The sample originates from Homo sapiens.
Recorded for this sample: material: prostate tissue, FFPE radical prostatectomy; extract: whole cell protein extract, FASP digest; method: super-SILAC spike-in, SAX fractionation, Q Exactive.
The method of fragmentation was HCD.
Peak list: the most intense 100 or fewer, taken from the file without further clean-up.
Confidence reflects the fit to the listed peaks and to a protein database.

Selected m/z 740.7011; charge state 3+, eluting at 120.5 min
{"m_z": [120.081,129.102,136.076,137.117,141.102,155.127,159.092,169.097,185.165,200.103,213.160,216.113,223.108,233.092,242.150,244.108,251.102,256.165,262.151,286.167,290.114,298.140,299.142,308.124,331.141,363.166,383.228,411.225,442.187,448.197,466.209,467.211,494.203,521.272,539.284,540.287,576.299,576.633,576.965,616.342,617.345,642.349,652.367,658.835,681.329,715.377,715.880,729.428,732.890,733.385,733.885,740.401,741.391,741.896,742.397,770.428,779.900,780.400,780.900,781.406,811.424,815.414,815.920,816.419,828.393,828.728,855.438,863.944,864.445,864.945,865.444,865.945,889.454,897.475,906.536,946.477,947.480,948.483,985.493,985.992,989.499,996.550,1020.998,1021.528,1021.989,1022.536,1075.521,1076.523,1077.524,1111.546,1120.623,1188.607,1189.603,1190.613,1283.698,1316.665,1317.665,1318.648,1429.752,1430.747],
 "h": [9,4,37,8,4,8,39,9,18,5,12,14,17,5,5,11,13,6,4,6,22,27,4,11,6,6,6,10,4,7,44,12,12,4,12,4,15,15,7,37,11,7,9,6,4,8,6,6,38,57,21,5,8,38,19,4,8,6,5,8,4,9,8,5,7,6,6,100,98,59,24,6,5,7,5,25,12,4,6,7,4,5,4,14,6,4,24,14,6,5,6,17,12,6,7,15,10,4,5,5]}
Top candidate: YSGWPAEIQIEGC(+57.02)IPKERS
Conf.: 99%
Could also be: none in contention
Modifications: carbamidomethylation on C13; Precursor error: +6.0 ppm; Bond coverage: 14 of 18; Protein match: Protein FAM3B (FAM3B, P58499); Location: 217-235; Taxon: Homo sapiens; Stretches of unproven order: Y1-S2, P15-E17, R18-S19
Fragment ions:
y2+	262.151
y5+	616.342
y6+	729.428
y7+	889.454
y8+	946.477
y9+	1075.521
y10+	1188.607
y11+	1316.665
y11++	658.835
y12+	1429.752
y12++	715.377
y13++	779.900
y14++	815.414
y15++	863.944
y17++	985.493
b2+	251.102
b3+	308.124
b4+	494.203
y15-NH3++	855.438
b2-H2O+	233.092
b3-H2O+	290.114
a2+	223.108
a4+	466.209
internal PA-CO	141.102
internal PA	169.097
internal GW-CO	216.113
internal IQ	242.150
internal GW	244.108
internal PAE	298.140
internal SGW	331.141
internal PAEI	411.225
internal PAEIQ	539.284
internal PAEIQI	652.367
Y immonium	136.076
W immonium	159.092
internal PAE iso1	299.142
a4+ iso1	467.211
internal PAEIQ iso1	540.287
y5+ iso1	617.345
y12++ iso1	715.880
y13++ iso1	780.400
y13++ iso2	780.900
y13++ iso3	781.406
y14++ iso1	815.920
y14++ iso2	816.419
y15++ iso1	864.445
y15++ iso2	864.945
y15++ iso3	865.444
y8+ iso1	947.480
y8+ iso2	948.483
y17++ iso1	985.992
y9+ iso1	1076.523
y9+ iso2	1077.524
y10+ iso1	1189.603
y10+ iso2	1190.613
y11+ iso1	1317.665
y12+ iso1	1430.747